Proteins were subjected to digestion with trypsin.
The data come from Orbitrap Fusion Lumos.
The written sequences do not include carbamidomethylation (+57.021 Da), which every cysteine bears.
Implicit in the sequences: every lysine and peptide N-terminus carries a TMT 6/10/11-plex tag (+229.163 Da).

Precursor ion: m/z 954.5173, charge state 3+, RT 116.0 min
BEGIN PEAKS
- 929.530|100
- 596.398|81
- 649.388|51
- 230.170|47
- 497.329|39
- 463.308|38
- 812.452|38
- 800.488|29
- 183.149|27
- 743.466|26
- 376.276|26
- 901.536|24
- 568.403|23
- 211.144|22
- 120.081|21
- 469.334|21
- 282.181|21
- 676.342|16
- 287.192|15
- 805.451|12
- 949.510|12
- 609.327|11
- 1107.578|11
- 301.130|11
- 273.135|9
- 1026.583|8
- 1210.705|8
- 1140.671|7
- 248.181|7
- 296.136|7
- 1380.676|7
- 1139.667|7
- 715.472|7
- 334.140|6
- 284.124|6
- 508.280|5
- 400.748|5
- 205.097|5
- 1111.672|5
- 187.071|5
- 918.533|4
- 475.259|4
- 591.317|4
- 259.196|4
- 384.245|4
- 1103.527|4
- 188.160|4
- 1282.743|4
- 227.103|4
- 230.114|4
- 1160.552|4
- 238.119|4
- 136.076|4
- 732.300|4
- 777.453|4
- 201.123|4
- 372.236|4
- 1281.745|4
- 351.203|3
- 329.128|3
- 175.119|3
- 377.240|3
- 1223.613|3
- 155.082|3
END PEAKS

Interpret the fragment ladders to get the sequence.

Taking the precursor at m/z 954.5173 with its charge of 3+, we get a neutral mass of 2860.530 Da.

y-ion series, C-terminus onward, starting at 19.018 (water plus a proton):
y1 376.276: +357.258 = K(+229.16)
y2 463.308: +87.032 = S
y3 649.388: +186.080 = W
y4 812.452: +163.064 = Y
y5 949.510: +137.058 = H
y7 1107.578: +158.068 = a mass that would fit A + S, or G + T
y(n) 1380.676: +273.098 = a mass that would fit C(+57.02) + L/I, or S + W
Final y -> MH+: 1480.86 = a gap (residues unknown)

b ladder, read from the N-terminal end, beginning with a proton (1.007):
b1 287.192: +286.185 = G with the terminal +229.16
b2 384.245: +97.053 = P
b3 497.329: +113.084 = L/I
b4 596.398: +99.069 = V
b5 743.466: +147.068 = F
b6 800.488: +57.022 = G
b7 929.530: +129.042 = E
b8 1026.583: +97.053 = P
b9 1139.667: +113.084 = L/I
b10 1210.705: +71.038 = A
b11 1281.745: +71.040 = A

Between the cleavages of b 1281.745 and y 1380.676, by the precursor mass: 200.12 = a mass that would fit L/I + S, or T + V

Sequence with mass gaps: GPLVFGEPLAA[gap 200.12][gap 273.098][gap 158.068]HYWSK. Any L could be I.

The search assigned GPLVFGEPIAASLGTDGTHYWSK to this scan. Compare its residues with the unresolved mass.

200.12 Da is SL, whose residues add up to 200.116.
273.098 Da is GTD, whose residues add up to 273.096.
158.068 Da is GT, whose residues add up to 158.069.
Its calculated mass is 2860.517 Da, and the precursor gives 2860.530.

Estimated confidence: very strong, 99%
Peaks accounted for:
376.276 y1+
463.308 y2+
649.388 y3+
812.452 y4+
949.510 y5+
475.259 y5++
1107.578 y7+
1380.676 y10+
287.192 b1+
384.245 b2+
497.329 b3+
596.398 b4+
743.466 b5+
800.488 b6+
929.530 b7+
1026.583 b8+
1139.667 b9+
1210.705 b10+
1281.745 b11+
259.196 a1+
469.334 a3+
568.403 a4+
715.472 a5+
901.536 a7+
1111.672 a9+
183.149 internal PL-CO
187.071 internal GE
201.123 internal SL
205.097 internal FG
211.144 internal PL
227.103 internal EP
230.114 internal AAS
273.135 internal HY-CO
282.181 internal PIA
284.124 internal GEP
296.136 internal GTH
301.130 internal HY
334.140 internal FGE
120.081 F immonium
136.076 Y immonium
230.170 tag ion
1140.671 b9+ 13C
1282.743 b11+ 13C